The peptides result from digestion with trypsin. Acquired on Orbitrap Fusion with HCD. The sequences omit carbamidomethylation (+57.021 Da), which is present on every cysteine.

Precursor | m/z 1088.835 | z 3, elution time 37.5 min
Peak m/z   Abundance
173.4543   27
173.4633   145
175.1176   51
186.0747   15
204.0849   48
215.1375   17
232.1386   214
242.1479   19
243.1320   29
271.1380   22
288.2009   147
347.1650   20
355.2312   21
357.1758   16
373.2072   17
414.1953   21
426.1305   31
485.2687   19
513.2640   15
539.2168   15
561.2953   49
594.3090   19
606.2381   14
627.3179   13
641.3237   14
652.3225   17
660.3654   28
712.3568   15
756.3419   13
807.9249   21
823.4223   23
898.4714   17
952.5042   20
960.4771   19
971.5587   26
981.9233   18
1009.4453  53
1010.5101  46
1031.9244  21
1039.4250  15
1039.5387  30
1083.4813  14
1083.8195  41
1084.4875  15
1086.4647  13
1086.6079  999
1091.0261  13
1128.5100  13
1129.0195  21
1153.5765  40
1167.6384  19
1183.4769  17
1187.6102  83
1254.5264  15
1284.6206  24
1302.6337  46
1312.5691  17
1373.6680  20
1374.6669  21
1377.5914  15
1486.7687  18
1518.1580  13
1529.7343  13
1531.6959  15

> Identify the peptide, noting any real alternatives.
IENGVQACHPTGCGHCLAN(deam)GGLHYVTLDGR (99%)

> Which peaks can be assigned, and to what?
y1 175.12
a2 215.14
y2 232.14
b2 243.13
int(NGV) 271.14
y3 347.17
b3 357.18
b4 414.20
a5 485.27
b5 513.26
y5 561.30
y11^2+ 594.31
b6 641.32
y6 660.37
b7 712.36
y7 823.42
y8 960.48
b18^2+ 981.92
b9 1009.45
b19^2+ 1039.43
y21^2+ 1128.51
y21^2+ isotope 1129.02
y11 1187.61
y12-H2O 1284.62
y12 1302.63
y24^2+ 1312.57
y13 1373.67
y13 isotope 1374.67
y14 1486.77

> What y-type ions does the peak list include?
y1, y2, y3, y5, y6, y7, y8, y11, y12, y13, y14, y21 and y24.

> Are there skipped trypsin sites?
None.

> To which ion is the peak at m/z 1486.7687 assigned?
m/z 1486.7687 is assigned as y14, that is, the last 14 residues (LANGGLHYVTLDGR), charge 1+.

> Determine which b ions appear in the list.
b2, b3, b4, b5, b6, b7, b9, b18 and b19.